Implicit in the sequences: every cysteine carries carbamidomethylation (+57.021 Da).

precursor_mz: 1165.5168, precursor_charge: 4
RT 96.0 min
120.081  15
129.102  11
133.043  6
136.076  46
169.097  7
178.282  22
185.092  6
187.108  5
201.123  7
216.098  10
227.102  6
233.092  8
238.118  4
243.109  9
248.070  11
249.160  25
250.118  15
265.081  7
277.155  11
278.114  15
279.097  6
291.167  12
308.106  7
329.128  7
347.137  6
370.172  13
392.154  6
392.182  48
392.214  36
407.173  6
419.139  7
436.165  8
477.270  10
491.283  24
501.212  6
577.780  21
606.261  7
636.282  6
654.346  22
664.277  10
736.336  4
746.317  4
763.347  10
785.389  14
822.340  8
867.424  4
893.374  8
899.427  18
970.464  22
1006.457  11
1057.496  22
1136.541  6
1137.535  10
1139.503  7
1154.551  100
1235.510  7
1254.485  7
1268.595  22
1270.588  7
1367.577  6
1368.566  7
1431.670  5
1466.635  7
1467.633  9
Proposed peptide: LYDINTFQCFVSCNPQDQHTDAICSVNYNPSANMYVTGSK
How sure: 0.90
Elemental formula: C199H296N54O68S4; Calculated mass: 4658.0247 Da; Mass error: +2.9 ppm; Explained intensity: 79%; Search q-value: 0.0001; Protein match: Cleavage stimulation factor subunit 1 (Cstf1, Q99LC2); Species: Mus musculus; Precursor neutral mass: 4658.038 Da
Fragment annotation: 120.081: imm(F), 129.102: y1-H2O, 133.043: imm(C(cam)), 136.076: imm(Y), 169.097: internal VS-H2O, 185.092: internal PS, 187.108: internal VS, 201.123: internal VT, 216.098: internal NT, 248.070: internal SC, 249.160: a2, 250.118: internal NY-CO, 277.155: b2, 278.114: internal NY, 279.097: internal YD, 291.167: y3, 308.106: internal CF, 329.128: internal VSC-H2O, 347.137: internal VSC, 370.172: internal NPSA, 392.154: internal NYN, 392.182: b3, 392.214: y4, 407.173: internal CFV, 436.165: internal FQC, 491.283: y5, 501.212: internal PSANM, 577.780: y11^2, 606.261: internal PQDQH, 654.346: y6, 664.277: internal PSANMY, 785.389: y7, 867.424: b7, 899.427: y8, 970.464: y9, 1057.496: y10, 1136.541: y11-H2O, 1137.535: y11-NH3, 1154.551: y11, 1268.595: y12, 1431.670: y13

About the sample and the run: The sample derives from Mus musculus. Digest: trypsin. Peptides were fragmented with HCD and the spectra were recorded on LTQ Orbitrap.